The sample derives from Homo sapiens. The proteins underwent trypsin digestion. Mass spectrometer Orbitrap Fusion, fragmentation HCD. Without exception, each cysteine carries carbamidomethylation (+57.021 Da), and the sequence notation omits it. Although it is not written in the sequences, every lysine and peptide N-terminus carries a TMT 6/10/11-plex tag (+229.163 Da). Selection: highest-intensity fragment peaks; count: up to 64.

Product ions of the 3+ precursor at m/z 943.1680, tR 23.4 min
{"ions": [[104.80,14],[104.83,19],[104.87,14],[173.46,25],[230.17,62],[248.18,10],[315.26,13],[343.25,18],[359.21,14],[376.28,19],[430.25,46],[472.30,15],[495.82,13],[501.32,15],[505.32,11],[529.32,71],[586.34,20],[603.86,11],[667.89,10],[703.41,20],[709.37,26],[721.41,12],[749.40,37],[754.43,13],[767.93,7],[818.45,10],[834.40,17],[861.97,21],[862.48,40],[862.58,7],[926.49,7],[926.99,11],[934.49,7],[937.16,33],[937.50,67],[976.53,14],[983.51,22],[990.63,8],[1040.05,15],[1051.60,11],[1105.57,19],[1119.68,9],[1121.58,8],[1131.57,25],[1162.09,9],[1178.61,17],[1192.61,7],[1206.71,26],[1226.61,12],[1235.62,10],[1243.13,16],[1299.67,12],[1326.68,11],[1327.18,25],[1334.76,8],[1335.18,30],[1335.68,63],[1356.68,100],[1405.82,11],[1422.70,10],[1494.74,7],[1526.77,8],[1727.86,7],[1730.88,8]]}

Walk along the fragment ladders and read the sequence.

With m/z 943.1680 and charge 3+, the precursor has a neutral mass of 2826.482 Da.

y ions in order from the C-terminus, measured from water plus a proton (19.018):
y1 376.28: +357.26 = K(+229.16)
y2 505.32: +129.04 = E
y3 862.58: +357.26 = K(+229.16)
y4 990.63: +128.05 = Q
y5 1119.68: +129.05 = E
y6 1206.71: +87.03 = S
y7 1334.76: +128.05 = Q
Between the last y ion and the whole peptide (MH+): 1492.73 = a gap, not read here

b series, reading in from the N-terminus, initial value a proton (1.007):
b1 343.25: +342.24 = L/I with the terminal +229.16
b2 472.30: +129.05 = E
b3 586.34: +114.04 = N
b4 749.40: +163.06 = Y
b5 862.48: +113.08 = L/I
b6 976.53: +114.05 = N
b7 1105.57: +129.04 = E
b8 1192.61: +87.04 = S
b10 1422.70: +230.09 = tentatively E + T, or M + V, order unknown

The complement of y 1334.76 lies 71.04 from b 1422.70: A

From these steps alone: LENYLNES[230.09]AQSEQKEK. L stands for leucine or isoleucine, which have the same mass.

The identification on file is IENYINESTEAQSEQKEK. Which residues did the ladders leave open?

TE accounts for the 230.09 gap (calc. 230.090).
Calculated mass 2826.486 Da; observed 2826.482 Da.

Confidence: near certain, 99%
Explained peaks: [(230.17, "intact tag"), (315.26, "a1"), (343.25, "b1"), (376.28, "y1"), (472.30, "b2"), (495.82, "y4^2+"), (505.32, "y2"), (586.34, "b3"), (603.86, "y6^2+"), (667.89, "y7^2+"), (703.41, "y8^2+"), (721.41, "a4"), (749.40, "b4"), (767.93, "y9^2+"), (818.45, "y10^2+"), (861.97, "y11^2+"), (862.48, "b5"), (862.58, "y3"), (926.49, "y12^2+"), (926.99, "y12^2+ iso1"), (937.16, "precursor-H2O^3+"), (937.50, "precursor-NH3^3+"), (976.53, "b6"), (983.51, "y13^2+"), (990.63, "y4"), (1040.05, "y14^2+"), (1105.57, "b7"), (1119.68, "y5"), (1121.58, "y15^2+"), (1162.09, "b16^2+"), (1178.61, "y16^2+"), (1192.61, "b8"), (1206.71, "y6"), (1226.61, "b17^2+"), (1243.13, "y17^2+"), (1334.76, "y7"), (1405.82, "y8"), (1422.70, "b10")]